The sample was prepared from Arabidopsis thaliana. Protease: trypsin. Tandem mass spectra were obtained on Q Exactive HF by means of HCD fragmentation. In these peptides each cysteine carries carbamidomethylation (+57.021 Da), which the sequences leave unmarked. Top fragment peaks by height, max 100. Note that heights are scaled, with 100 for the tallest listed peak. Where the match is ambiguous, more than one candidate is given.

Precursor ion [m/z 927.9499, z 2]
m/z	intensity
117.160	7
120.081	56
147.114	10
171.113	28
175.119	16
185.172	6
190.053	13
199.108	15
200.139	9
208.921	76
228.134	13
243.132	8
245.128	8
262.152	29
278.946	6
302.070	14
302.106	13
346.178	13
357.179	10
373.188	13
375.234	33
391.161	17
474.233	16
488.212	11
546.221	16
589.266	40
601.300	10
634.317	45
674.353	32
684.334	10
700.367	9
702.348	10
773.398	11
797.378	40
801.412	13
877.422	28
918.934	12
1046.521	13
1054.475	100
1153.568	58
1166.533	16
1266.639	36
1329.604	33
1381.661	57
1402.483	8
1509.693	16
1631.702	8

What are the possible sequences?
TPFQDLVQEYGSDISR
Est. probability: 0.99

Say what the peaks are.
1054.475 -> y9, 1153.568 -> y10, 1381.661 -> y12, 120.081 -> immonium F, 634.317 -> y6, 797.378 -> y7, 589.266 -> b5, 1266.639 -> y11, 375.234 -> y3, 674.353 -> a6, 262.152 -> y2, 877.422 -> y15^2, 171.113 -> a2, 391.161 -> int FQD, 175.119 -> y1, 474.233 -> b4, 1509.693 -> y13, 199.108 -> b2, 346.178 -> b3, 373.188 -> int PFQ, 228.134 -> int VQ, 801.412 -> b7, 918.934 -> precursor-H2O^2, 488.212 -> int PFQD, 702.348 -> b6, 357.179 -> int QDL, 601.300 -> int PFQDL, 684.334 -> b6-H2O, 200.139 -> int VQ-CO, 700.367 -> int PFQDLV, 245.128 -> y2-NH3

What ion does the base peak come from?
m/z 1054.475 is assigned as y9, that is, the last 9 residues (QEYGSDISR), charge 1+.

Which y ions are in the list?
y1, y2, y3, y6, y7, y9, y10, y11, y12, y13 and y15.

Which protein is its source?
Protein kinase domain-containing protein (At1g10850, A0A178WAS3), residues 556 to 571; number of other genes with the same peptide: 3.